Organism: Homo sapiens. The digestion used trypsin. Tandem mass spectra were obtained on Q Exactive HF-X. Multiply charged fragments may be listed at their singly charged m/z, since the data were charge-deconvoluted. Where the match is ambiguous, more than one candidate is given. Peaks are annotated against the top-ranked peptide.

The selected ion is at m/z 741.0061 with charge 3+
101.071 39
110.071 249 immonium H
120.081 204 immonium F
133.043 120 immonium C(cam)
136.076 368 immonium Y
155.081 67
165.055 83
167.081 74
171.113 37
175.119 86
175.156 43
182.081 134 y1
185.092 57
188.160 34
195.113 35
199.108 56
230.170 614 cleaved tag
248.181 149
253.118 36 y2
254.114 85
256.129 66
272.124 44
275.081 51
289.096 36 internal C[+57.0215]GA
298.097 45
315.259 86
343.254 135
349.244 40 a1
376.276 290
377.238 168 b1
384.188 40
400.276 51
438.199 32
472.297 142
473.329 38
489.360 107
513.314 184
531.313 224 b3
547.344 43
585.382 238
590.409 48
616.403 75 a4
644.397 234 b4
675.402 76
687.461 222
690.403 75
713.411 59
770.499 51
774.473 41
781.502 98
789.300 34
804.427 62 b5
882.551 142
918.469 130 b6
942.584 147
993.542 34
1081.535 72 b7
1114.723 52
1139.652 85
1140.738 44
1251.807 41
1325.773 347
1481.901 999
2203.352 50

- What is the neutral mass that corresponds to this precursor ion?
  2219.996 Da, which is the difference m/z − 1.00728 multiplied by 3.

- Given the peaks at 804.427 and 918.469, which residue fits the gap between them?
  Spacing 114.042 -> asparagine (N), residue mass 114.043.

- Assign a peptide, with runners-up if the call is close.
  [+229.1629]-FPGLC[+57.0215]NYVFSEHC[+57.0215]GAAY - 99%

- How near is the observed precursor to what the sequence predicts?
  Calculated m/z: 741.0063; error: -0.3 ppm.

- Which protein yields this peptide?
  Mucin-5AC (MUC5AC, P98088), residues 99 to 115.

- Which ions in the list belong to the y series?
  y1 and y2.

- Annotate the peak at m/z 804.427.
  Identity of m/z 804.427: b5 - the first 5 residues (FPGLC), charge 1+.